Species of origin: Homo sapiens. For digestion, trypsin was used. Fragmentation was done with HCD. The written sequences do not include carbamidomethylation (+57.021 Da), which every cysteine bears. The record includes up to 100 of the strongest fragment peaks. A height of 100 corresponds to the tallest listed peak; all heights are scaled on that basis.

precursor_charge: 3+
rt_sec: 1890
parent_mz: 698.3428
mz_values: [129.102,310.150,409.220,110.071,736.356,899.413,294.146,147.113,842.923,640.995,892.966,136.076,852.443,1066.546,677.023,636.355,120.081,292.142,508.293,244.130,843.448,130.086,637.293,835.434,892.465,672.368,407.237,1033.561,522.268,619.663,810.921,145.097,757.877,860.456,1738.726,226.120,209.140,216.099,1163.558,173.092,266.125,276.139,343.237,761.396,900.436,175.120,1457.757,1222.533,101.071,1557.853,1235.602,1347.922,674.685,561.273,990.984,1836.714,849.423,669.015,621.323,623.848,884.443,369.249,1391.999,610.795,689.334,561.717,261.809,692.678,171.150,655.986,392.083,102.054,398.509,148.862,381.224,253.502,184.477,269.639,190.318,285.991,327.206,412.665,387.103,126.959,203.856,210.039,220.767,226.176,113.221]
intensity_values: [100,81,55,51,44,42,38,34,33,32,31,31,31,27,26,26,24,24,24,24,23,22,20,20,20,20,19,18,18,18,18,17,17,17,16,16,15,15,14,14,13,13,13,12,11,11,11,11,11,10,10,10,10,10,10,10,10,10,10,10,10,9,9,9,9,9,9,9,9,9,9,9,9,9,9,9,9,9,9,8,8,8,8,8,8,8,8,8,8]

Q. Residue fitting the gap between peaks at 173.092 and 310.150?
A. Gap 137.058: histidine (H), residue mass 137.059.

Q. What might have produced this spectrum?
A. ATHVVQSEVDKYVDDIM[Oxidation]K
ID confidence: 99%

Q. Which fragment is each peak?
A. {"immonium Q": 101.071, "immonium E": 102.054, "immonium H": 110.071, "y1-H2O": 129.102, "y1-NH3": 130.086, "immonium Y": 136.076, "a2": 145.097, "y1": 147.113, "b2": 173.092, "y2-H2O": 276.139, "b3-H2O": 292.142, "y2": 294.146, "b3": 310.150, "y3-CH4SO": 343.237, "a4": 381.224, "y3": 407.237, "b4": 409.220, "b5": 508.293, "y4": 522.268, "b6": 636.355, "y5": 637.293, "precursor-NH3³⁺": 692.678, "y6": 736.356, "y14²⁺": 842.923, "y7": 899.413, "b16²⁺": 900.436}